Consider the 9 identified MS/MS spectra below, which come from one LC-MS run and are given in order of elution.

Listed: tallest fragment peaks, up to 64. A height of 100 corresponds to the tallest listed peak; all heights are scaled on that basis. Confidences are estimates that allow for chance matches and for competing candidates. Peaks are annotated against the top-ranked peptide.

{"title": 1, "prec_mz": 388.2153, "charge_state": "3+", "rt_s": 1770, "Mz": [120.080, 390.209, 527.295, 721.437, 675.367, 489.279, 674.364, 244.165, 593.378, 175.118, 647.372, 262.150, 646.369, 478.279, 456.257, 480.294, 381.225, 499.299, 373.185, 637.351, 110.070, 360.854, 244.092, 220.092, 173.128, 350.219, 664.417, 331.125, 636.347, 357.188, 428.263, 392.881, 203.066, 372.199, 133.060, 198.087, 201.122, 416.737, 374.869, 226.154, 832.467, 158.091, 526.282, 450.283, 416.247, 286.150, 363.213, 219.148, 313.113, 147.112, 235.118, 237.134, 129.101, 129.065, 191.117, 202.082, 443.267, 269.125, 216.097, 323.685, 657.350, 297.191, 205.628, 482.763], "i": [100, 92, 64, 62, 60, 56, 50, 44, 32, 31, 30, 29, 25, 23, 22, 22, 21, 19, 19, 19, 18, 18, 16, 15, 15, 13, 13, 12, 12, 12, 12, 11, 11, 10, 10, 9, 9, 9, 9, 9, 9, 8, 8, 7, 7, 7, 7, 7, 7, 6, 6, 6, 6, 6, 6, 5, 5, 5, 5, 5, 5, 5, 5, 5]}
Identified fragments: imm. F at 120.080, y1-NH3 at 158.091, y1 at 175.118, int QS-H2O at 198.087, int QS at 216.097, y2 at 262.150, b2-NH3 at 269.125, b2 at 286.150, b3 at 357.188, y3-H2O at 372.199, y3-NH3 at 373.185, y3 at 390.209, a4 at 428.263, b4 at 456.257, y4 at 489.279, a5 at 499.299, b5 at 527.295, y5 at 636.347, a6 at 646.369, b6 at 674.364
Candidate: ERAVAFVQSR (99%)
Error: -1.2 ppm
Residues whose order the peaks leave open: E1-R2

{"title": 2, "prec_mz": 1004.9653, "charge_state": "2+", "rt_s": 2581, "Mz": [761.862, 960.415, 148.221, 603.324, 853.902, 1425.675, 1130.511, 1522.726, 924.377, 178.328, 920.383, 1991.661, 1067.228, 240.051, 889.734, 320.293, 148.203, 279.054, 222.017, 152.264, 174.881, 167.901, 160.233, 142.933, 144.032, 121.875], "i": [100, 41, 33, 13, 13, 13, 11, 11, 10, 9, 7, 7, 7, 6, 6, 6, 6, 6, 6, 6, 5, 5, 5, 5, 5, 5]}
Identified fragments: y5 at 603.324, y14²⁺ at 761.862, y16²⁺ at 853.902, y10 at 1130.511, y13 at 1425.675, y14 at 1522.726
Candidate: SQSPSPPPTPDAEDPYAPR (90%)
Error: -0.7 ppm
Residues whose order the peaks leave open: S1-S3, P4-S5, P7-T9, P10-D14, P15-R19

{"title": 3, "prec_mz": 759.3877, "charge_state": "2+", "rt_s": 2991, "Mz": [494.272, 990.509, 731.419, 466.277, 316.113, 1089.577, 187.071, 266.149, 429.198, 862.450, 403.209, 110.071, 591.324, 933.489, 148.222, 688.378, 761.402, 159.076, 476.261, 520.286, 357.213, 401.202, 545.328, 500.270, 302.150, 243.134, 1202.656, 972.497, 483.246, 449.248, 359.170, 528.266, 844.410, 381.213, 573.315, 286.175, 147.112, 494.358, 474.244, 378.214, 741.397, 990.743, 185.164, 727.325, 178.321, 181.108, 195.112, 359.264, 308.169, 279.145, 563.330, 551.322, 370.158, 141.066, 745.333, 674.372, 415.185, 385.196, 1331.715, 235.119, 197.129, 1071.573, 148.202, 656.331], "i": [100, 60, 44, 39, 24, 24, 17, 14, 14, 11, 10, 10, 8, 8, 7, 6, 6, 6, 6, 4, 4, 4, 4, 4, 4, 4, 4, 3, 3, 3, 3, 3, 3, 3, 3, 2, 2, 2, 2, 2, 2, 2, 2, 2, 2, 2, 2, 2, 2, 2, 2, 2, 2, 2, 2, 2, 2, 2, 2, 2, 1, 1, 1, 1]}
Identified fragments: y1 at 147.112, a2 at 159.076, b2 at 187.071, b3 at 316.113, y3 at 359.264, a4 at 401.202, b4 at 429.198, a5 at 500.270, b5 at 528.266, y5 at 545.328, b7 at 656.331, y6 at 674.372, y7 at 761.402, b9 at 844.410, y8 at 862.450, y9 at 933.489, y10-H2O at 972.497, y10 at 990.509, y11-H2O at 1071.573, y11 at 1089.577, y12 at 1202.656, y13 at 1331.715
Candidate: GEELVGATSEGELVK (99%)
Error: -0.8 ppm
Residues whose order the peaks leave open: G1-E2, G11-E12, L13-V14

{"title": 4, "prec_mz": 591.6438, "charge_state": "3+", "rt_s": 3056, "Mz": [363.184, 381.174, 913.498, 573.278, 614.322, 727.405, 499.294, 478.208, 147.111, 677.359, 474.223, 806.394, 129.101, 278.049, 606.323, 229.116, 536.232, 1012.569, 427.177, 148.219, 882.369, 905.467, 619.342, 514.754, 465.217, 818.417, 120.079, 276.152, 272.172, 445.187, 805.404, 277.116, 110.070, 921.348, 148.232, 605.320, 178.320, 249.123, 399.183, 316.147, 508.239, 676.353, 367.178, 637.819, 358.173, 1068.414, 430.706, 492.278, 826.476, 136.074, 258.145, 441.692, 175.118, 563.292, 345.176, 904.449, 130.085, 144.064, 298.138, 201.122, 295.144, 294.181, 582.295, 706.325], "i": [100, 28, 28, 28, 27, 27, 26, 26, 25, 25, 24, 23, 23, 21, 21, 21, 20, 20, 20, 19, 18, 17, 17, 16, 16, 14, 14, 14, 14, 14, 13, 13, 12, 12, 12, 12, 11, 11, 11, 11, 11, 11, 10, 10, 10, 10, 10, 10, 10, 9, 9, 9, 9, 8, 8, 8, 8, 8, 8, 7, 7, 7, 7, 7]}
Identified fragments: imm. H at 110.070, imm. F at 120.079, y1 at 175.118, y2 at 272.172, b6²⁺ at 381.174, b7²⁺ at 430.706, b8-H2O²⁺ at 465.217, b8²⁺ at 474.223, y5 at 499.294, a4 at 508.239, b9-H2O²⁺ at 514.754, b4 at 536.232, y6 at 614.322, y12²⁺ at 619.342, b11²⁺ at 637.819, y7 at 727.405, y15²⁺ at 818.417, y8 at 826.476, y9 at 913.498, y10 at 1012.569
Candidate: HFNHPQVSVLDGGLPR (99%)
Error: -1.3 ppm
Residues whose order the peaks leave open: F2-H4, P5-Q6, G12-L14

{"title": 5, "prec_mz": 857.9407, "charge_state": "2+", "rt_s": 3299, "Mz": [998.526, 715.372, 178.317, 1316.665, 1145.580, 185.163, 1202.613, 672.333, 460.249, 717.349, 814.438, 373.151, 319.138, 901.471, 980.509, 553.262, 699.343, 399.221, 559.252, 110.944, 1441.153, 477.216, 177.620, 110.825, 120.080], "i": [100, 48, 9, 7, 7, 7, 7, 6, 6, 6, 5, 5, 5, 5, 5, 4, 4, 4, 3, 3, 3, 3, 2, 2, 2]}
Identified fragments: imm. F at 120.080, a2 at 185.163, int NGF at 319.138, b4 at 399.221, y6 at 460.249, b6-NH3 at 553.262, b7-H2O at 699.343, y9 at 715.372, b7 at 717.349, y10 at 814.438, y11 at 901.471, y12-H2O at 980.509, y12 at 998.526, y13 at 1145.580, y14 at 1202.613, y15 at 1316.665
Candidate: LVGENGFPSVPSAGGAGAK (90%)
Error: -1.0 ppm
Residues whose order the peaks leave open: L1-E4, P11-A13, G14-K19

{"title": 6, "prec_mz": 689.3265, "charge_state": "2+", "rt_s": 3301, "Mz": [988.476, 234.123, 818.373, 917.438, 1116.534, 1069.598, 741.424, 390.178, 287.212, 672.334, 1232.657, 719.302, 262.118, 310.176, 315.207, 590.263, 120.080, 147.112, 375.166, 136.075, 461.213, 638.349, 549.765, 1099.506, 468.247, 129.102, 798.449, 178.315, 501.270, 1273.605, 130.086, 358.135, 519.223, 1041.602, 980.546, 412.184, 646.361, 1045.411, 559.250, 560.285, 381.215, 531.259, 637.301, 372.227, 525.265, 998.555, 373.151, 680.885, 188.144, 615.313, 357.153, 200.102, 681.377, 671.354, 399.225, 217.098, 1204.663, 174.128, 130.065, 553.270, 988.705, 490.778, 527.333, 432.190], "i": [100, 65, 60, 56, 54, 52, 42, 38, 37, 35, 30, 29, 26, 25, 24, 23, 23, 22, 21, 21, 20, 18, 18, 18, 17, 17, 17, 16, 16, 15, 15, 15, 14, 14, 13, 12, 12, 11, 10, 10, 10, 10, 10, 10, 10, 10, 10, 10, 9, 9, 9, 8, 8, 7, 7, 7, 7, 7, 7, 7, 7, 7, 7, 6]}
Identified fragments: imm. F at 120.080, y1-H2O at 129.102, y1-NH3 at 130.086, y1 at 147.112, int QA at 200.102, a2 at 234.123, b2 at 262.118, b3-NH3 at 373.151, y2 at 375.166, b3 at 390.178, int AVVE at 399.225, y3 at 432.190, b4 at 461.213, y4 at 519.223, y10-H2O²⁺ at 549.765, b5 at 560.285, y5 at 590.263, y6 at 719.302, y7 at 818.373, y8 at 917.438, y9 at 988.476, y10-NH3 at 1099.506, y10 at 1116.534
Candidate: NFQAVVEASGC(+125.05)K (99%)
Error: -0.7 ppm
Residues whose order the peaks leave open: N1-F2
Apparently also in the isolation window: RGSLIVDGLSAYK/2 at m/z 689.89, with y2 at 310.176, y3 at 381.215, y4 at 468.247, b5 at 527.333, y6 at 638.349, b7 at 741.424, b8 at 798.449, b10 at 998.555, b11 at 1069.598, b12 at 1232.657

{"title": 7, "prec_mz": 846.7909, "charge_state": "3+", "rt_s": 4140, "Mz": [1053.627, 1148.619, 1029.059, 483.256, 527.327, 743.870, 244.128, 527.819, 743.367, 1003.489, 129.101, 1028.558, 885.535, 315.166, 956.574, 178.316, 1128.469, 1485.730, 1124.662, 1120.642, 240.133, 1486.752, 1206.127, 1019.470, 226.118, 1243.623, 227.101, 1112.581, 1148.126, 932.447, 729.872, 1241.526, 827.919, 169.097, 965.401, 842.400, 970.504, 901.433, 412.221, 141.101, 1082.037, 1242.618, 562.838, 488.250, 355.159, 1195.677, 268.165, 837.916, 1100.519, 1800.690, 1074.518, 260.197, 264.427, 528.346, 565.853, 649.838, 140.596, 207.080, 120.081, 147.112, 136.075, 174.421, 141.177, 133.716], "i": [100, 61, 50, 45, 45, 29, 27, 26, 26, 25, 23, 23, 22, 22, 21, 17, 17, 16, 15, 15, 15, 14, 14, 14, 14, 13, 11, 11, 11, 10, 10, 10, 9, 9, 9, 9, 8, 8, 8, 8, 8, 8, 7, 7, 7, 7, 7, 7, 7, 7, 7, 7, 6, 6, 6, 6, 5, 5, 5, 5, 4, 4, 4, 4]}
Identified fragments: imm. F at 120.081, y1-H2O at 129.101, int PA-CO at 141.101, y1 at 147.112, int PA at 169.097, b2-H2O at 226.118, b2-NH3 at 227.101, int PAA at 240.133, b2 at 244.128, y2 at 260.197, int PVA at 268.165, int DPAA at 355.159, b4 at 412.221, b5 at 483.256, int PFDK at 488.250, y11²⁺ at 527.327, y12²⁺ at 562.838, b14²⁺ at 743.367, b14²⁺ M+1 at 743.870, b8 at 842.400, y9 at 885.535, y10 at 956.574, b9 at 970.504, y20²⁺ at 1028.558, y20²⁺ M+1 at 1029.059, y11 at 1053.627, y12 at 1124.662, y23²⁺ at 1148.126, b14 at 1485.730
Candidate: KDPAAPFDKPEFAAPAGSTIPVALK (90%)
Error: -0.8 ppm
Residues whose order the peaks leave open: K1-D2, P3-A4, P6-D8, P10-A13, G17-A23

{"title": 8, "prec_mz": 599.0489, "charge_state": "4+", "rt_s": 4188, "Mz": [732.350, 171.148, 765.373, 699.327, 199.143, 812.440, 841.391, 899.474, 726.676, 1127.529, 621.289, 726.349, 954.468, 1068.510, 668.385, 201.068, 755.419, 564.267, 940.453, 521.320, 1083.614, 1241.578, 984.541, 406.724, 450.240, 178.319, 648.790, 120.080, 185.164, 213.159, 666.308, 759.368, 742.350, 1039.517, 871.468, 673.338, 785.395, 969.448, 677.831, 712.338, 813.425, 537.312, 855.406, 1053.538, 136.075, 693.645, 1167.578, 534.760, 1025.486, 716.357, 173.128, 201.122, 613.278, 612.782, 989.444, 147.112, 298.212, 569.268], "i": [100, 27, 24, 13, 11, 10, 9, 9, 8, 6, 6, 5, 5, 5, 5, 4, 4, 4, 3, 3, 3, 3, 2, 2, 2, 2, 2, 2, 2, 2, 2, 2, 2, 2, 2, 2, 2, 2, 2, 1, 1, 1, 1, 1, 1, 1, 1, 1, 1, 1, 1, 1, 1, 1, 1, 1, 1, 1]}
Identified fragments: imm. F at 120.080, y1 at 147.112, a2 at 171.148, b2 at 199.143, y2-NH3 at 201.122, b3 at 298.212, y7²⁺ at 406.724, y8²⁺ at 450.240, y4 at 521.320, y9²⁺ at 564.267, y10-NH3²⁺ at 612.782, int VRC(+125.05)E at 613.278, y10²⁺ at 621.289, y15³⁺ at 666.308, y5 at 668.385, y11²⁺ at 677.831, y16³⁺ at 699.327, y17³⁺ at 732.350, y12²⁺ at 742.350, y6 at 755.419, y18³⁺ at 765.373, y7 at 812.440, y8 at 899.474, b8 at 1039.517, y9 at 1127.529, y10 at 1241.578
Candidate: VVVVRC(+125.05)EEINC(+125.05)SGSFFRAK (99%)
Error: -0.1 ppm
Residues whose order the peaks leave open: R5-E7, F16-A18

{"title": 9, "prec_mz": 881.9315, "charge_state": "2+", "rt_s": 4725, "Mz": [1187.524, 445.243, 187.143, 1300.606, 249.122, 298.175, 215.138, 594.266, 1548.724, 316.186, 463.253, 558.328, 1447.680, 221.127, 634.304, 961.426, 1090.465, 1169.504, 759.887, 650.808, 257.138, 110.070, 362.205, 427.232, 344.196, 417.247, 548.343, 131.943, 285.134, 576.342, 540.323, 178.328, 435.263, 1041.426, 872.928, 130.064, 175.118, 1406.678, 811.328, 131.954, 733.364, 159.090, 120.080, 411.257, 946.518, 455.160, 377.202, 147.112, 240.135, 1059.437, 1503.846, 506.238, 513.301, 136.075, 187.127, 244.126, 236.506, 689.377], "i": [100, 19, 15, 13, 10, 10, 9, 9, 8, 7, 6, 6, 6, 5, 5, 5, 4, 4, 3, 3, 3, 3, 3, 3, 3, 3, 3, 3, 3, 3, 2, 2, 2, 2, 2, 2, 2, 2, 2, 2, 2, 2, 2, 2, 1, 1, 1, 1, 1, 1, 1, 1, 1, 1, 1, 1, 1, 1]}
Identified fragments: imm. F at 120.080, y1 at 147.112, a2 at 187.143, b2 at 215.138, int TF-CO at 221.127, int TF at 249.122, b3-H2O at 298.175, b3 at 316.186, int ITF-H2O at 344.196, int ITF at 362.205, y3 at 377.202, a4 at 435.263, b4-H2O at 445.243, int PEC(+125.05) at 455.160, b4 at 463.253, y4 at 506.238, a5 at 548.343, b5-H2O at 558.328, b5 at 576.342, y10²⁺ at 594.266, y6 at 634.304, y11²⁺ at 650.808, y7 at 733.364, precursor-H2O²⁺ at 872.928, y8 at 961.426, y9 at 1090.465, y10-H2O at 1169.504, y10 at 1187.524, y11 at 1300.606, y12 at 1447.680, y13 at 1548.724
Candidate: TITFLPEC(+125.05)VGAETEK (99%)
Error: -0.6 ppm
Residues whose order the peaks leave open: T1-I2, G10-A11, T13-E14

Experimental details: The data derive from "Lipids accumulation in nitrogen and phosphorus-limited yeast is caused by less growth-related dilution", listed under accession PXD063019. Species in the dataset: Yarrowia lipolytica and Rhodotorula toruloides. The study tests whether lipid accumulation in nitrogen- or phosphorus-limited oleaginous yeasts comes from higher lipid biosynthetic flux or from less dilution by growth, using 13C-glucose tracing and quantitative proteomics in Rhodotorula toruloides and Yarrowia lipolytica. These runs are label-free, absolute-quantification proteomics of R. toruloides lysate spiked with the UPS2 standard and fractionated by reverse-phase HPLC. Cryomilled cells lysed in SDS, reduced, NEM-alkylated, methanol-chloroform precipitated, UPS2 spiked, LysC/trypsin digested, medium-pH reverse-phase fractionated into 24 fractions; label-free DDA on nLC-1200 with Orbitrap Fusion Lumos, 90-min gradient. Conditions of this sample: strain: IFO0880; material: cells; method: label-free data-dependent acquisition, Orbitrap Fusion Lumos. Cleaved with trypsin. Fragmented by HCD.